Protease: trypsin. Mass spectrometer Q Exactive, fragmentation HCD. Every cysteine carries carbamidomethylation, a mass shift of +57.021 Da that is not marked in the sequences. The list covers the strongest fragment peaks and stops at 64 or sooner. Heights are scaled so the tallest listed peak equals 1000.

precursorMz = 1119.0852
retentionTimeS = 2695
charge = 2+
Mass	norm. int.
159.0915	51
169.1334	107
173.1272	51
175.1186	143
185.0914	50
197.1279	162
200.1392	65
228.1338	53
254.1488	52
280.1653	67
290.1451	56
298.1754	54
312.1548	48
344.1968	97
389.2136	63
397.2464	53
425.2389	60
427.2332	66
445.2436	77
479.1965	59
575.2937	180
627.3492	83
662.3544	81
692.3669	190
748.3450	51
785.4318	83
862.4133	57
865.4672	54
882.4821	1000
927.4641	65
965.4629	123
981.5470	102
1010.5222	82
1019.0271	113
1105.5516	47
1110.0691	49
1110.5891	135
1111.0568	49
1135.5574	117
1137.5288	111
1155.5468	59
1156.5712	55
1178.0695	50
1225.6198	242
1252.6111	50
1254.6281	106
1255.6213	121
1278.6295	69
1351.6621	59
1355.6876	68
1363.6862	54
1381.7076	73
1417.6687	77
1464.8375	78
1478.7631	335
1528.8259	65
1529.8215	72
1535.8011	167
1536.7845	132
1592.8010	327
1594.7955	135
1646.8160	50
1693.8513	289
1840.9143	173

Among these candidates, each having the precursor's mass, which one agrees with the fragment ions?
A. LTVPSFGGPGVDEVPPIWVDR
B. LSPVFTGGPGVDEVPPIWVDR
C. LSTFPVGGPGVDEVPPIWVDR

Answer: B

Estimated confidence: 0.99
Peak assignments: imm. W (159.0915) | int. PV-CO (169.1334) | a2 (173.1272) | y1 (175.1186) | int. SP (185.0914) | int. PV (197.1279) | int. PGV (254.1488) | b3-H2O (280.1653) | y2 (290.1451) | b3 (298.1754) | int. PVF (344.1968) | y3 (389.2136) | b4 (397.2464) | int. PVFT (445.2436) | y4 (575.2937) | b6-H2O (627.3492) | y6 (785.4318) | y7 (882.4821) | y8 (981.5470) | y19-NH3++ (1010.5222) | y19++ (1019.0271) | p-H2O++ (1110.0691) | y9 (1110.5891) | y10 (1225.6198) | b14 (1355.6876) | y12-H2O (1363.6862) | y12 (1381.7076) | y13 (1478.7631) | y15 (1592.8010) | y16 (1693.8513) | y17 (1840.9143)